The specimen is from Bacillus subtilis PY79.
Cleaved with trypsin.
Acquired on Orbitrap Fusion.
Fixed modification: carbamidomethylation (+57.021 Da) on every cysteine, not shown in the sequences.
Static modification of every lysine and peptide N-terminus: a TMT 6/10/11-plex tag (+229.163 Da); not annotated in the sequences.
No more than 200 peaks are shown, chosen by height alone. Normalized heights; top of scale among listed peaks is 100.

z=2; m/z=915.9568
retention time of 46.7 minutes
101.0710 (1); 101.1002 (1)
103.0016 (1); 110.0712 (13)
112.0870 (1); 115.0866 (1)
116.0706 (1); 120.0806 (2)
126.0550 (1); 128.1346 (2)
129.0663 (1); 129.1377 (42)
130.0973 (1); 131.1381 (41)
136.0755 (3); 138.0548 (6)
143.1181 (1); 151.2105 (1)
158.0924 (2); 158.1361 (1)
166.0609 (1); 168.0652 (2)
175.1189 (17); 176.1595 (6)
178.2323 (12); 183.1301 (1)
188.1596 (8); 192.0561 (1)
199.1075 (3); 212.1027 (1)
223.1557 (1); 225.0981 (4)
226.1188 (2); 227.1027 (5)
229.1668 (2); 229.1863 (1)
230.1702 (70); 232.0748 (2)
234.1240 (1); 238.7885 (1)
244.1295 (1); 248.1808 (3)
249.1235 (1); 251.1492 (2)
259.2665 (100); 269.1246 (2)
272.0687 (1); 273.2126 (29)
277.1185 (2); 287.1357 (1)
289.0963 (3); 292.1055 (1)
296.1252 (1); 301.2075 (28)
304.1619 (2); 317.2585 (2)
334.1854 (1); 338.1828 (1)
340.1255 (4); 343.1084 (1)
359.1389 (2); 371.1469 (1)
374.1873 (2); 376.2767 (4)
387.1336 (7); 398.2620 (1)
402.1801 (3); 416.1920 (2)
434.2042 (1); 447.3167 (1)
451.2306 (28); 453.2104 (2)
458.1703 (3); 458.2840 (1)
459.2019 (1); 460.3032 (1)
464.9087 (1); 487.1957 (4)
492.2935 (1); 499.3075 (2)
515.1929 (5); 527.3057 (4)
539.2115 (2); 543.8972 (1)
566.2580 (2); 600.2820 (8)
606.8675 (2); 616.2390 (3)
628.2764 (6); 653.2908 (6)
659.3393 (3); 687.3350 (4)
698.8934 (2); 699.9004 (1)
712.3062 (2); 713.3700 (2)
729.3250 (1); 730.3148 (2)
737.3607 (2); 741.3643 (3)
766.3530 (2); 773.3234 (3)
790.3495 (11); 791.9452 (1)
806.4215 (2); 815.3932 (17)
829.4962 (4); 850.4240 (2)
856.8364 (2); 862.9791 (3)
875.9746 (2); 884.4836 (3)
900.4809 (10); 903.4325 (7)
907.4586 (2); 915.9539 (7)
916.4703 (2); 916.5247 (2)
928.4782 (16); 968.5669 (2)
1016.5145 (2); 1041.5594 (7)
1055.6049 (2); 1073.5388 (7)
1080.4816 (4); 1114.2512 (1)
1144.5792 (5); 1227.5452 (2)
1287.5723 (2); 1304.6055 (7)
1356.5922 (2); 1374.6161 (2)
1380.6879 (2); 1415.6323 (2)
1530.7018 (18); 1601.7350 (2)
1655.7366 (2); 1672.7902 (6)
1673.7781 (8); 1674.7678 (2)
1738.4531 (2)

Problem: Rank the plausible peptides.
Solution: {"APECAGIIHSDFER": "99%"}

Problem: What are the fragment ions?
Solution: 230.1702: cleaved tag; 129.1377: reporter ion; 131.1381: reporter ion; 273.2126: a1; 451.2306: y3; 301.2075: b1; 1530.7018: y13; 815.3932: b6; 175.1189: y1; 928.4782: b7; 110.0712: immonium H; 790.3495: y6; 900.4809: a7; 1041.5594: b8; 903.4325: y7; 1073.5388: y9; 915.9539: precursor^2+; 387.1336: PEC internal; 1304.6055: y11; 653.2908: y5; 628.2764: PECAGI internal; 1144.5792: y10; 515.1929: PECAG internal; 340.1255: HSD internal; 527.3057: b3; 687.3350: b4; 487.1957: HSDF internal; 773.3234: y6-17; 659.3393: a4; 458.1703: PECA internal; 402.1801: CAGI internal; 289.0963: CAG internal; 120.0806: immonium F; 1287.5723: y11-17; 453.2104: IHSD internal; 1016.5145: y8; 1415.6323: y12-18; 1380.6879: b11; 128.1346: reporter ion; 499.3075: a3; 566.2580: y4; 158.0924: y1-17; 304.1619: y2; 338.1828: IHS internal; 398.2620: b2; 287.1357: y2-17; 434.2042: y3-17; 112.0870: immonium R-17

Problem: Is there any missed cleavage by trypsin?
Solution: No missed cleavages.